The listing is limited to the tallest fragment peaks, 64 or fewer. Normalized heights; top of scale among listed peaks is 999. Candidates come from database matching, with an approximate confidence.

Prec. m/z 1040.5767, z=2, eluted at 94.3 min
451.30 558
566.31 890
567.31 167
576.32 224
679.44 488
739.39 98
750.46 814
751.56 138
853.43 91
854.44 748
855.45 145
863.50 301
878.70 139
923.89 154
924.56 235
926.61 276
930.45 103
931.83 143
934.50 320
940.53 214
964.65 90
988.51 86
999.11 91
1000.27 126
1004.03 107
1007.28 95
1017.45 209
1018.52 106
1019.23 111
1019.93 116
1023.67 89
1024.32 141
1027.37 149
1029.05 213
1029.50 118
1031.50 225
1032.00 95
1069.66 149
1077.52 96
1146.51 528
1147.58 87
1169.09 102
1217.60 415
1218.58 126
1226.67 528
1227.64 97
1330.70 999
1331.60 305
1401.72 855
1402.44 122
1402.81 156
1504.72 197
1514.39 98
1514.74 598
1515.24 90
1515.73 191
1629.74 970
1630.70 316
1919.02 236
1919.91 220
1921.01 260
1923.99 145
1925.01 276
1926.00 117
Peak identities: 451.30 is y1; 566.31 is y2; 567.31 is y2 iso1; 576.32 is b3; 679.44 is y3; 739.39 is b4; 750.46 is y4; 751.56 is y4 iso1; 854.44 is b5; 855.45 is b5 iso1; 863.50 is y5; 934.50 is y6; 1017.45 is b6; 1018.52 is b6 iso1; 1031.50 is parent-H2O++; 1146.51 is b7; 1147.58 is b7 iso1; 1217.60 is b8; 1218.58 is b8 iso1; 1226.67 is y8; 1227.64 is y8 iso1; 1330.70 is b9; 1331.60 is b9 iso1; 1401.72 is b10; 1504.72 is y10; 1514.74 is b11; 1629.74 is b12; 1630.70 is b12 iso1
Plausible peptides:
1. [+304.2071]-GTIYDYEAIALN[+0.9840]K[+304.2071] (99%)
Elemental formula: C83[13C]14H152N16[15N]4O29 | Matched intensity: 69% | Measured neutral mass: 2079.139 Da

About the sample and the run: The sample originates from Macaca mulatta. Adult male rhesus macaques consumed daily THC edibles with stepwise dose increases, then stopped THC; each animal served as its own control. Seminal fluid was sampled before THC, at moderate and heavy THC doses, and after discontinuation, and compared by TMT quantitative proteomics. Sample details: run type: fraction series; material: seminal fluid; mixed conditions: pre-THC, moderate THC, heavy THC and post-discontinuation samples plus pooled reference. The sample was digested using trypsin. The experiment used Orbitrap Fusion as its mass spectrometer. Fragment tolerance: 0.5 m/z.